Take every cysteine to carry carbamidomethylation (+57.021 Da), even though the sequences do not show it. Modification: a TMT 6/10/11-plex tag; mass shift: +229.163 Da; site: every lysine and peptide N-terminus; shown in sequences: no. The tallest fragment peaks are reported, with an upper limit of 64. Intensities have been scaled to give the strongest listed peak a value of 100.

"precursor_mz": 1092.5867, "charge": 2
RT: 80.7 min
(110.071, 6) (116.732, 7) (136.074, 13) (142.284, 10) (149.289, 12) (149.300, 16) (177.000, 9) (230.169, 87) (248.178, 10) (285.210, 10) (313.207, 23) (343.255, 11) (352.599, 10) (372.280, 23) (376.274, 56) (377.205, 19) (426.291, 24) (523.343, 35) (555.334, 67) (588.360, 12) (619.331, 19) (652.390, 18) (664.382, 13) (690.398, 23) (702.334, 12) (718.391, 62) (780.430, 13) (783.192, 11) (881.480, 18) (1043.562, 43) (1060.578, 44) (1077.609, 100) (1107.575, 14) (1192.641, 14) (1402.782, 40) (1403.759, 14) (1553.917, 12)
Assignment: M[+15.9949]IEYPIDPVTQEFK
Posterior probability: 99%
Mods: oxidation on M1
Precursor error: -0.1 ppm
Organism: Mus musculus
Observed mass: 2183.159 Da
Order not fixed by the main ion series: I2-E3, P5-I6, P8-V9
What each peak is: imm(Y) at 136.074, tag ion at 230.169, y1 at 376.274, b1 at 377.205, b2-CH4SO at 426.291, y2 at 523.343, b3-CH4SO at 555.334, b3 at 619.331, y3 at 652.390, b4-CH4SO at 718.391, y4 at 780.430, y5 at 881.480, b7-CH4SO at 1043.562, y7-NH3 at 1060.578, y7 at 1077.609, b7 at 1107.575, y8 at 1192.641, y10 at 1402.782

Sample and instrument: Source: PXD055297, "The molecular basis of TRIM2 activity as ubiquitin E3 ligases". Organisms in this study: Homo sapiens and Mus musculus. Conditions of this sample: method: TMT isobaric labelling, high pH reversed-phase fractionation, nanoLC-MS/MS DDA; fraction: fraction 11. The enzyme used for digestion was trypsin. The fragmentation method was HCD.